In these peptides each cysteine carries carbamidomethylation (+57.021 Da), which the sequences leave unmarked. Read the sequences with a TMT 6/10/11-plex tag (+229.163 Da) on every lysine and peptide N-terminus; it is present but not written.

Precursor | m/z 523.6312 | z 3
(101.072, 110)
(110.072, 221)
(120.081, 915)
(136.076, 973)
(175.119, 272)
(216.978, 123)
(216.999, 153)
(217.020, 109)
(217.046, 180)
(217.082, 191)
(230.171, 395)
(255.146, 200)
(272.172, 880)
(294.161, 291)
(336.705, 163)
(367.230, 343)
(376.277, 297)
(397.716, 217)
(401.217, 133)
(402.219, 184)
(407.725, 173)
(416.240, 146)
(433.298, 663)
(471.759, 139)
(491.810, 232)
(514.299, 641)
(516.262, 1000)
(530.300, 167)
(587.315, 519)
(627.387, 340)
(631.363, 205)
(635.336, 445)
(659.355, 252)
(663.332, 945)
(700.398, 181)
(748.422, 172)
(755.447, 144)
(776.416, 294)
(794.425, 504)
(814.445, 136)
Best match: HYGLNQLLEPR
How sure: 99%
Molecular formula: C68[13C]4H114N19[15N]O19; Theoretical neutral mass: 1567.8674 Da; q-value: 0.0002; From protein: Nuclear pore complex protein Nup98-Nup96 (Nup98, P49793); Residues: 1502-1512; Measured neutral mass: 1567.872 Da; Stretches of unproven order: none
Interpreted peaks:
(101.072, 110) Q immonium
(110.072, 221) H immonium
(120.081, 915) ?
(136.076, 973) Y immonium
(175.119, 272) y1
(216.978, 123) ?
(216.999, 153) ?
(217.020, 109) ?
(217.046, 180) ?
(217.082, 191) ?
(230.171, 395) tag ion
(255.146, 200) y2-NH3
(272.172, 880) y2
(294.161, 291) b3++
(336.705, 163) ?
(367.230, 343) b1
(376.277, 297) ?
(397.716, 217) ?
(401.217, 133) y3
(402.219, 184) ?
(407.725, 173) b5++
(416.240, 146) ?
(433.298, 663) ?
(471.759, 139) b6++
(491.810, 232) ?
(514.299, 641) y4
(516.262, 1000) ?
(530.300, 167) b2
(587.315, 519) b3
(627.387, 340) y5
(631.363, 205) ?
(635.336, 445) ?
(659.355, 252) ?
(663.332, 945) ?
(700.398, 181) b4
(748.422, 172) ?
(755.447, 144) y6
(776.416, 294) ?
(794.425, 504) ?
(814.445, 136) b5

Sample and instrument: Species sampled: Rattus norvegicus. Conditions of this sample: material: adenohypophysis; multiplexed conditions: negative control and GnRH (gonadorelin) treated. The digest was prepared with trypsin. MS instrument: Q Exactive HF | fragmentation: HCD.